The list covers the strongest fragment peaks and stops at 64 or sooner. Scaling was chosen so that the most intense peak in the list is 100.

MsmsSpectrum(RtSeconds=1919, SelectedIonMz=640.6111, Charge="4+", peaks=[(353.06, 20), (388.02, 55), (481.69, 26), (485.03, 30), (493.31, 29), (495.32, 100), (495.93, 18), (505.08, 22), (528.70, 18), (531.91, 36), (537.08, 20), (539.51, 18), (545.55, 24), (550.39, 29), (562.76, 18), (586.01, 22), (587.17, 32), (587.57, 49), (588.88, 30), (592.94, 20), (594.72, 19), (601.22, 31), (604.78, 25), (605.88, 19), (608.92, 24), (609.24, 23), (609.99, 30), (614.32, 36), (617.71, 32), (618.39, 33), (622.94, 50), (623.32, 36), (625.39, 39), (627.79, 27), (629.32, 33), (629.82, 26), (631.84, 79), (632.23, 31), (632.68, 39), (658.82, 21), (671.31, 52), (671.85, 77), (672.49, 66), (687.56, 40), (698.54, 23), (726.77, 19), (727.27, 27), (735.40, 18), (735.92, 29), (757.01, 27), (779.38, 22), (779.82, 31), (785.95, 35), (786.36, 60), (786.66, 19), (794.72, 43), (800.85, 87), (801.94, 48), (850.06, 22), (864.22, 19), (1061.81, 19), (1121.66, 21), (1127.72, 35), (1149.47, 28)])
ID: (+304.21)-ASSHSSQTQGGGSVTK(+304.21)K(+304.21) [99%]
Modified residues: a TMTpro tag on the N-terminus, a TMTpro tag on K16 and a TMTpro tag on K17 | Calculated mass: 2558.4234 Da | Precursor mass error: -3.2 ppm | Explained intensity: 25% | Bonds covered: 8 of 16 | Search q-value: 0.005 | Taxon: Homo sapiens | Order not shown by the fragments: A1-S3, S13-K17
Identified fragments:
* 388.02 = b5++
* 495.32 = b7++
* 550.39 = b3
* 586.01 = y5++
* 609.99 = b9++
* 625.39 = y13+++
* 671.85 = y8++
* 687.56 = b4
* 735.92 = y9++
* 779.38 = b14-H2O++
* 786.36 = y10++
* 850.06 = y11++

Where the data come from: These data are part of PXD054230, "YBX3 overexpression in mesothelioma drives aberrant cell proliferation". Taxon: Homo sapiens. Recorded for this sample: material: cultured cells; mixed conditions: mesothelioma patient-derived cell lines 7T, 8T, 13T and healthy primary control cells. Proteolytic enzyme: trypsin. Fragmentation was carried out by CID, with Orbitrap Fusion Lumos as the instrument. Fragment tolerance: 0.5 m/z.